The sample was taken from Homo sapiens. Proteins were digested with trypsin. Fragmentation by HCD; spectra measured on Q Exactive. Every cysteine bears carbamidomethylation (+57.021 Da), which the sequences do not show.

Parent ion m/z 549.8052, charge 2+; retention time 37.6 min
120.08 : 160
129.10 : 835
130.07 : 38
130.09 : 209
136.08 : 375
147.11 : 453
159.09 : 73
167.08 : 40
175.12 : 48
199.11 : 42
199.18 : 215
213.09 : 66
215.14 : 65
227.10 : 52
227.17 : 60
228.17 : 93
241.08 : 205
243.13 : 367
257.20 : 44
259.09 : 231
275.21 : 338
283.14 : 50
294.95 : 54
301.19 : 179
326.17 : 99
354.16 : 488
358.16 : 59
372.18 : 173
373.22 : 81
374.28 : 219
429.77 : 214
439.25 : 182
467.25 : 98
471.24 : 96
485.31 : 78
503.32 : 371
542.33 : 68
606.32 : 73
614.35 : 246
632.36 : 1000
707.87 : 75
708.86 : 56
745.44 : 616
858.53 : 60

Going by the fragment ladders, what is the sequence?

The precursor ion at m/z 549.8052 carries charge 2+, so its neutral mass is 1097.596 Da.

y ions in order from the C-terminus, measured from water plus a proton (19.018):
y1 147.11: +128.09 = K
y2 275.21: +128.10 = K
y3 374.28: +99.07 = V
y4 503.32: +129.04 = E
y5 632.36: +129.04 = E
y6 745.44: +113.08 = L/I
y7 858.53: +113.09 = L/I
MH+ - last y ion: 240.07 = residues not identified by this step

b series, read from the N-terminus, starting from a proton (1.007):
b 241.08: +240.07 = residues not identified by this step
b 354.16: +113.08 = L/I
b 467.25: +113.09 = L/I

So far the sequence reads {240.07}LLEEVKK, with masses in place of the unread parts. L is written for L/I.

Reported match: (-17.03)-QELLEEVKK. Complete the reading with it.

- (-17.03)-QE: calculated 240.075, observed 240.07
The peptide's calculated mass is 1097.597 Da.

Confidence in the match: secure, 99%
Peaks accounted for: 632.36 is y5, 129.10 is y1-18, 745.44 is y6, 354.16 is b3, 147.11 is y1, 503.32 is y4, 243.13 is int(EL), 275.21 is y2, 614.35 is y5-18, 259.09 is int(EE), 374.28 is y3, 199.18 is int(LL-28), 429.77 is y7^2, 130.09 is y1-17, 241.08 is b2, 439.25 is a4, 372.18 is int(LEE), 326.17 is a3, 467.25 is b4, 228.17 is int(VK), 373.22 is y6^2, 485.31 is y4-18, 213.09 is a2, 215.14 is int(EL-28), 227.17 is int(LL), 858.53 is y7, 358.16 is int(EEV), 257.20 is y2-18